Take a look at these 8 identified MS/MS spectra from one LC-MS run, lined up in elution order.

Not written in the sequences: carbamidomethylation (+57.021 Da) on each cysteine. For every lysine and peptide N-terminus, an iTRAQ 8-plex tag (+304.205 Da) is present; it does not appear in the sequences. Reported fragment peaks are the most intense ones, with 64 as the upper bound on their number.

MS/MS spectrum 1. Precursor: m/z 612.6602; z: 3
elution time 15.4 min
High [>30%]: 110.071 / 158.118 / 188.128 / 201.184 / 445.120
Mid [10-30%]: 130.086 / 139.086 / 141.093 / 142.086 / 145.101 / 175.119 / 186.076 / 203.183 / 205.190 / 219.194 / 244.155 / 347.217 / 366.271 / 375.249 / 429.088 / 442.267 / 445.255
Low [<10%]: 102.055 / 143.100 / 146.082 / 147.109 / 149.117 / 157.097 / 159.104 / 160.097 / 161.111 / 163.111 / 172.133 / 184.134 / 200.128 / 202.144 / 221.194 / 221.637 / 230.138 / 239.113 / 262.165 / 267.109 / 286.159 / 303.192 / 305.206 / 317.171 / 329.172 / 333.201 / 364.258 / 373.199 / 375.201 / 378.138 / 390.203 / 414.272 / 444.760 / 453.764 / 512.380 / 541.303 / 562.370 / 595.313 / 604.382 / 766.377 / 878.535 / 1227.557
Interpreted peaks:
102.055  imm. E
110.071  imm. H
175.119  y1
221.637  b1^2
286.159  b2^2
375.201  y3
414.272  a1
442.267  b1
878.535  y5
Top hit: HEEEEAKAER
P(correct): 90%

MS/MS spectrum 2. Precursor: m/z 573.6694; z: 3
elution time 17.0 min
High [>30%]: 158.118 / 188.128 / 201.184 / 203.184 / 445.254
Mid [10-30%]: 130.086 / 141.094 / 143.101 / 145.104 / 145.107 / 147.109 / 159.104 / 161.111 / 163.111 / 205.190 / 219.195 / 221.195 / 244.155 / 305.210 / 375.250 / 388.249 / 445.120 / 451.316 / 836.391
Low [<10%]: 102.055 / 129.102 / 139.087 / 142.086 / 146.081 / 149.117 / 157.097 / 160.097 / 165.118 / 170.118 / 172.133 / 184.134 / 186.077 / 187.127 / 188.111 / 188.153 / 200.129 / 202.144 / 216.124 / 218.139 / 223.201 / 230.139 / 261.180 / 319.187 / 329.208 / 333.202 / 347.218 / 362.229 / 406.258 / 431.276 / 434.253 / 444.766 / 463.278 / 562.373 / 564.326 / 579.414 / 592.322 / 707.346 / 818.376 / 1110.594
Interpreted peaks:
102.055  imm. E
305.210  intact tag
406.258  b1
451.316  y1
463.278  b2
592.322  b3
818.376  b5-H2O
836.391  b5
Top hit: TGEEDKK
P(correct): 90%

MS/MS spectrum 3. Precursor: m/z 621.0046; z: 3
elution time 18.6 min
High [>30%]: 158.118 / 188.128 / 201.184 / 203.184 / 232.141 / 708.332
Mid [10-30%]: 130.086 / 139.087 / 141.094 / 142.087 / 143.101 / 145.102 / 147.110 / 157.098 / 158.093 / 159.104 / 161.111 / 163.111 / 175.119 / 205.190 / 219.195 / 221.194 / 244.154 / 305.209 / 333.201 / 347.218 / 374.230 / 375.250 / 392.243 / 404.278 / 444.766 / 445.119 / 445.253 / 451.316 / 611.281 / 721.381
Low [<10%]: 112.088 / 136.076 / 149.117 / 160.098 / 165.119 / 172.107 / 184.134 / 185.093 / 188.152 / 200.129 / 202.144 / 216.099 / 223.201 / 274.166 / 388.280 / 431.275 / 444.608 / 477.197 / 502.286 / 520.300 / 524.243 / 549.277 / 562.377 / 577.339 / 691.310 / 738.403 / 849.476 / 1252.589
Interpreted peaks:
112.088  imm. R-NH3
136.076  imm. Y
158.093  y1-NH3
175.119  y1
232.141  y2
305.209  intact tag
392.243  b1
477.197  internal PSYE
502.286  b2-H2O
520.300  b2
524.243  y4
577.339  b5^2
611.281  y5
691.310  y6-NH3
708.332  y6
721.381  b4
Top hit: SQSNKPSYEGR
P(correct): 99%

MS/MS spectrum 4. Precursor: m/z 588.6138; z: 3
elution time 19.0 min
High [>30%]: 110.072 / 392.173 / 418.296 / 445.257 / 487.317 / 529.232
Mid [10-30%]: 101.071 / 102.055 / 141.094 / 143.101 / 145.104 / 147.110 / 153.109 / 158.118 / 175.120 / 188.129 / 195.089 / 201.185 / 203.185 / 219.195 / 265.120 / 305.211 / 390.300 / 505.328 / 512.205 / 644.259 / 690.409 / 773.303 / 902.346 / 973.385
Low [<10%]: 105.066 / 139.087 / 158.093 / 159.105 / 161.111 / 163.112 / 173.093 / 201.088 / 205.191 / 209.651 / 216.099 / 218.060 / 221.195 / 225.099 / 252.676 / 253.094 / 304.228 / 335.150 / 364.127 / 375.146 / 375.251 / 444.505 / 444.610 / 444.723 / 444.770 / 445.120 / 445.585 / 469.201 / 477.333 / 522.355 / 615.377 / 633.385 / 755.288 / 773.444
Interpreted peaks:
101.071  imm. Q
102.055  imm. E
110.072  imm. H
158.093  y1-NH3
173.093  internal TA
175.120  y1
195.089  internal HG
201.088  internal AE
216.099  internal SQ
218.060  internal GC
225.099  internal DH-CO
253.094  internal DH
265.120  y4^2
305.211  intact tag
335.150  y2
375.146  y3-NH3
390.300  a1
392.173  y3
418.296  b1
477.333  a2
487.317  b2-H2O
505.328  b2
512.205  y4-NH3
529.232  y4
615.377  b3-H2O
633.385  b3
644.259  y5
690.409  b4
755.288  y6-H2O
773.303  y6
773.444  b5-H2O
902.346  y7
973.385  y8
Top hit: LSQGTAEEDHGCR
P(correct): 99%

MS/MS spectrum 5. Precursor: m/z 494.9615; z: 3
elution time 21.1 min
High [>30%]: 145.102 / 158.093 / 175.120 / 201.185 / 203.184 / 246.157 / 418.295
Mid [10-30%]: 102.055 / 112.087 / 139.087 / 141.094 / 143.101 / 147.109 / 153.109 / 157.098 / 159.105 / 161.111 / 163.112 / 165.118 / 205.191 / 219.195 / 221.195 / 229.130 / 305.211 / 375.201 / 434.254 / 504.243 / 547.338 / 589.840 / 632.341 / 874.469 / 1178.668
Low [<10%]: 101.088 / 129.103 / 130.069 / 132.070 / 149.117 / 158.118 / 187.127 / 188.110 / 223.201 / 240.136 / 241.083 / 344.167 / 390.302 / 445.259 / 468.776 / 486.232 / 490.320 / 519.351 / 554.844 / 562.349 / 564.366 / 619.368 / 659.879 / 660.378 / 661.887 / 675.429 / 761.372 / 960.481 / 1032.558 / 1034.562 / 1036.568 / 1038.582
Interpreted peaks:
102.055  imm. E
112.087  imm. R-NH3
158.093  y1-NH3
175.120  y1
229.130  y2-NH3
246.157  y2
305.211  intact tag
375.201  y3
390.302  a1
418.295  b1
468.776  y5^2
486.232  y4-H2O
490.320  b3^2
504.243  y4
519.351  a2
547.338  b2
554.844  b4^2
619.368  b5^2
Top hit: LEKEEAR
P(correct): 99%

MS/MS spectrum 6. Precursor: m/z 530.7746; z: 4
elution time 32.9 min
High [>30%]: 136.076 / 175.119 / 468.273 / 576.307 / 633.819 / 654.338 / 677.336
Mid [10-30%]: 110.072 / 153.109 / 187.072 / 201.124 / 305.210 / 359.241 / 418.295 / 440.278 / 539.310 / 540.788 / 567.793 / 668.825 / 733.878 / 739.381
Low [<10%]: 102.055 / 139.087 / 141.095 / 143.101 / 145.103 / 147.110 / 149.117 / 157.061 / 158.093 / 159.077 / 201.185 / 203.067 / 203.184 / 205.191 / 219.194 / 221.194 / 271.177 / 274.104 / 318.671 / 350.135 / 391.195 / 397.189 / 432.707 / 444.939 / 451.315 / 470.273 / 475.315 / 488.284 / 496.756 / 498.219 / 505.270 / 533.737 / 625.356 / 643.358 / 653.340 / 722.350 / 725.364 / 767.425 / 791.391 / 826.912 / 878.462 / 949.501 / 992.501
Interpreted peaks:
102.055  imm. E
110.072  imm. H
136.076  imm. Y
158.093  y1-NH3
159.077  internal AD-CO
175.119  y1
187.072  internal AD
201.124  internal LS
203.067  internal SD
271.177  y2-NH3
274.104  internal SDA
305.210  intact tag
359.241  y3
440.278  a1
468.273  b1
470.273  y4-H2O
488.284  y4
496.756  y8-NH3^2
505.270  y8^2
539.310  b2
540.788  y9^2
567.793  y10-NH3^2
576.307  y10^2
633.819  y11^2
654.338  b3
668.825  y12-NH3^2
677.336  y12^2
725.364  y13-NH3^2
733.878  y13^2
739.381  y6
767.425  b4
791.391  y14^2
826.912  y15^2
878.462  y7-NH3
992.501  y8-NH3
Top hit: YADLSDAANRNHEALR
P(correct): 99%

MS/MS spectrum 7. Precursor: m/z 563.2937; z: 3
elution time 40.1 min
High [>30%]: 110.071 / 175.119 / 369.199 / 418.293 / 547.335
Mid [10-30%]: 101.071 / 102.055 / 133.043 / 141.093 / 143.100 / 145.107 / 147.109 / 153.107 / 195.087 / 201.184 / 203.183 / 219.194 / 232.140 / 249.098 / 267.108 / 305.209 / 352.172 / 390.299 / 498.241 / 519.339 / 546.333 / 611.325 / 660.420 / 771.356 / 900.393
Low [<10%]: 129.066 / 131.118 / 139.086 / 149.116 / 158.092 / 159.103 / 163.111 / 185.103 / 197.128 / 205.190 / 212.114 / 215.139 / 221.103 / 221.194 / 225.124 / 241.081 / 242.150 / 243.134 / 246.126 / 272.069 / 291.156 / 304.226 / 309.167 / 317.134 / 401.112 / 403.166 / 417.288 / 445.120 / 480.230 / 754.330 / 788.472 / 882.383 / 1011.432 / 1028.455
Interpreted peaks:
101.071  imm. Q
102.055  imm. E
110.071  imm. H
133.043  imm. C(cam)
158.092  y1-NH3
175.119  y1
185.103  y3^2
195.087  internal HG
215.139  internal EL-CO
225.124  internal EL-H2O
232.140  y2
242.150  internal LQ
243.134  internal EL
249.098  internal EH-H2O
267.108  internal EH
305.209  intact tag
352.172  y3-NH3
369.199  y3
390.299  a1
403.166  internal ECL
418.293  b1
480.230  y4-H2O
498.241  y4
519.339  a2
547.335  b2
611.325  y5
660.420  b3
754.330  y6-NH3
771.356  y6
788.472  b4
882.383  y7-H2O
900.393  y7
1011.432  y8-NH3
1028.455  y8
Top hit: LELQECLEHGR
P(correct): 99%

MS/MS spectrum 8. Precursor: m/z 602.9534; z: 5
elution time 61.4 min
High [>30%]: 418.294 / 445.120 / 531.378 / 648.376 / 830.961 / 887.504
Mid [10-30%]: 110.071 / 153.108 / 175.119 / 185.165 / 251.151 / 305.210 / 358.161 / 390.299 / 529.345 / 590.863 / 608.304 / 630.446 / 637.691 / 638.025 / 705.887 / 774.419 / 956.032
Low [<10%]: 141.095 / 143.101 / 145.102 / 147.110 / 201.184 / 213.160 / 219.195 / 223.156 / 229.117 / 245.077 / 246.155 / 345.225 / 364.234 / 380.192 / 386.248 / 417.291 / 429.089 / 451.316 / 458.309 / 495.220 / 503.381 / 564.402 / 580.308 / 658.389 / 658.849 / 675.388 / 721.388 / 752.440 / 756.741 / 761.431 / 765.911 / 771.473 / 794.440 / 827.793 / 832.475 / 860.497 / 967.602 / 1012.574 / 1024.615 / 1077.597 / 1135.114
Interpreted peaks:
110.071  imm. H
175.119  y1
185.165  internal IV-CO
213.160  internal IV
223.156  internal IH-CO
229.117  internal LD
245.077  internal DE
246.155  y2
251.151  internal IH
305.210  intact tag
345.225  y3
358.161  internal LDE
364.234  internal IHL
380.192  internal EIH
390.299  a1
418.294  b1
458.309  y4
495.220  internal DEIH
503.381  a2
529.345  y5
531.378  b2
590.863  y11^2
630.446  b3
637.691  y17^3
638.025  y17^3 iso1
648.376  y12^2
658.389  y6
675.388  y18^3
705.887  y13^2
756.741  y20^3
765.911  y14-NH3^2
771.473  y7
774.419  y14^2
794.440  y21^3
830.961  y15^2
887.504  y16^2
956.032  y17^2
967.602  y9
1012.574  y18^2
1024.615  y10
Top hit: LIVLDEIHLLHDDRGPVLEALVAR
P(correct): 99%

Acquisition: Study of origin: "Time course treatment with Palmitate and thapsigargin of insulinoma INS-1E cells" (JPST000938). Sample from Rattus rattus. Recorded for this sample: material: INS-1E insulinoma cells; strain: INS-1E. For digestion, trypsin was used. Instrument: LTQ Orbitrap Velos (fragmentation by HCD).